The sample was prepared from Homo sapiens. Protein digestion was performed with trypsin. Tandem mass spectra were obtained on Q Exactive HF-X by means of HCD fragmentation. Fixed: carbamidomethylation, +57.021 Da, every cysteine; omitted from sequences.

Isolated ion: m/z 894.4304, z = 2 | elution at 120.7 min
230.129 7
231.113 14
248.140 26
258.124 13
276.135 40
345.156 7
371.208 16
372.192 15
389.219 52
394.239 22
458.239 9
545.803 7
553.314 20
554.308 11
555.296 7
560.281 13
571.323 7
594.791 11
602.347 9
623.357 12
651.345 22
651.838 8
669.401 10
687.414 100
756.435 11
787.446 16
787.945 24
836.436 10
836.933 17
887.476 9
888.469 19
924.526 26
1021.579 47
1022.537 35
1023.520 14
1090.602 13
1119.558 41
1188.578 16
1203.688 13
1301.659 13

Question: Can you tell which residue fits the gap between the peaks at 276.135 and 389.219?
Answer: Gap of 113.084 observed, consistent with residue mass 113.084 for leucine or isoleucine (L/I).

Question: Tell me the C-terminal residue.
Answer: Lysine, K.

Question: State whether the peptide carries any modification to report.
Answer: Modified: yes (phosphorylation on S5, phosphorylation on S9 and a SILAC label on K15).

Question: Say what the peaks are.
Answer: a2+ (248.140), b2-H2O+ (258.124), b2+ (276.135), b3-H2O+ (371.208), b3-NH3+ (372.192), b3+ (389.219), y3+ (394.239), y10++ (560.281), b5-H3PO4+ (571.323), y11-H3PO4++ (594.791), y6+ (687.414), y7-H3PO4+ (756.435), y9-H3PO4+ (924.526), y10-H3PO4+ (1021.579), y10+ (1119.558), y11-H3PO4+ (1188.578), y12-H3PO4+ (1301.659)

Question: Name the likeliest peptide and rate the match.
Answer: QFLIS(+79.97)PPAS(+79.97)PPVGWK(+4.03) [0.99]

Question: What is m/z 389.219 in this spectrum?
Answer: The peak at m/z 389.219 is assigned to b3+, which represents the first 3 residues (QFL), charge 1+.

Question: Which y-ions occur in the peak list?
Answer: y3, y6 and y10.